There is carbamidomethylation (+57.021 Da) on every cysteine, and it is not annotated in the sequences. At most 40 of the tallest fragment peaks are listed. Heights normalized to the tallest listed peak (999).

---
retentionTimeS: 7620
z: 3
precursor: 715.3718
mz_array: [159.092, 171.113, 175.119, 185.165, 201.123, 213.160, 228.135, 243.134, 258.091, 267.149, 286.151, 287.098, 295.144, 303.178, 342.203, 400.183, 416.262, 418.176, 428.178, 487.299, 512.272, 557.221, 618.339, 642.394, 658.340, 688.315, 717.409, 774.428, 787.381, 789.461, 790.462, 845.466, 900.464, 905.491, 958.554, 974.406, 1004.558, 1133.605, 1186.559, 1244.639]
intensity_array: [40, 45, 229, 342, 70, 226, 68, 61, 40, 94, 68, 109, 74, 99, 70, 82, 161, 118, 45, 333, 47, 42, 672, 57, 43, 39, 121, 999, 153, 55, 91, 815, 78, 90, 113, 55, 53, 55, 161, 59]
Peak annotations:
175.119 y1
303.178 y2
416.262 y3
487.299 y4
618.339 y5
717.409 y6
774.428 y7
845.466 y8
958.554 y9
1244.639 y12
213.160 b2
342.203 b3
658.340 b6
787.381 b7
900.464 b8
1186.559 b11
286.151 y2-NH3
512.272 b5-H2O
185.165 a2
171.113 int(LG)
228.135 int(AGV)
243.134 int(IE)
287.098 int(GND)
400.183 int(LGND)
Top hit: VIESTQELGNDLAGVMALQR 99%
Mods: none | Monoisotopic mass: 2143.0943 Da | Share of listed intensity explained: 84% | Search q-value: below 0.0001 | Protein: Spectrin beta chain (LOC127373463, A0A8C4HQD9) | Position in protein: 1008-1027 | Protein's organism: Dicentrarchus labrax | Residues the ladder does not order: V1-I2, S4-Q6, G9-D11

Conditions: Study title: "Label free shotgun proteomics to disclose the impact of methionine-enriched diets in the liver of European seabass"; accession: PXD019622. Sampled organism(s): Dicentrarchus labrax. Proteolysis was carried out with trypsin. Spectra were acquired on Q Exactive.